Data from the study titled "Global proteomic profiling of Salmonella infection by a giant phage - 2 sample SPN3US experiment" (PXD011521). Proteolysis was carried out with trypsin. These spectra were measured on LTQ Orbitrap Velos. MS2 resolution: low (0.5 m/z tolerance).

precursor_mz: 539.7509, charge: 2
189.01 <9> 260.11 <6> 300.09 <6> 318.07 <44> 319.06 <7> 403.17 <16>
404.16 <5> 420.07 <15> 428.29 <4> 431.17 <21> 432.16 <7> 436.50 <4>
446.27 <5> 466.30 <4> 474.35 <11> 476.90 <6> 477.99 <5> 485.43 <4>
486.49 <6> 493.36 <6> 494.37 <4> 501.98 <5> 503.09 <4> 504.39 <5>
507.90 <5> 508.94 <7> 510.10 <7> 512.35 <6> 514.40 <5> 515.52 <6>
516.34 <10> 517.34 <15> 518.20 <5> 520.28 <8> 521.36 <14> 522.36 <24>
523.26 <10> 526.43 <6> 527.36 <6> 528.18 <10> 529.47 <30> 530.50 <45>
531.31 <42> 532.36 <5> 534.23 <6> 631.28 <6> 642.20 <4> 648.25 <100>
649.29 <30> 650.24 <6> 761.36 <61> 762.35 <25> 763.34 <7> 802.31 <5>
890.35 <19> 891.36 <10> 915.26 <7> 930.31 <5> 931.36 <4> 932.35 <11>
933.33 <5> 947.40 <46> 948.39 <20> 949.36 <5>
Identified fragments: y5+ = 648.25, y6+ = 761.36, y8+ = 947.40, prec-H2O++ = 530.50, b3+ = 318.07, y5+ isotope = 649.29, y6+ isotope = 762.35, b4+ = 431.17, y8+ isotope = 948.39, y7+ = 890.35, y3-NH3+ or a4+ = 403.17, y3+ = 420.07, b8+ = 932.35, y8++ = 474.35, y7+ isotope = 891.36, b5-NH3+ = 528.18, b2+ = 189.01, b8-NH3+ = 915.26, b4+ isotope = 432.16, y4+ = 534.23, b3-H2O+ = 300.09, y2+ = 260.11, b7-NH3+ = 802.31, b8+ isotope = 933.33, b6-NH3+ = 642.20
Match: MGEINNC[+57.0215]LK
P(correct): 99%
Calculated mass: 1077.4947 Da
Backbone bonds with an ion: 8 of 8
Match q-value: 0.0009
Measured neutral mass: 1077.487 Da
Order taken from the database: none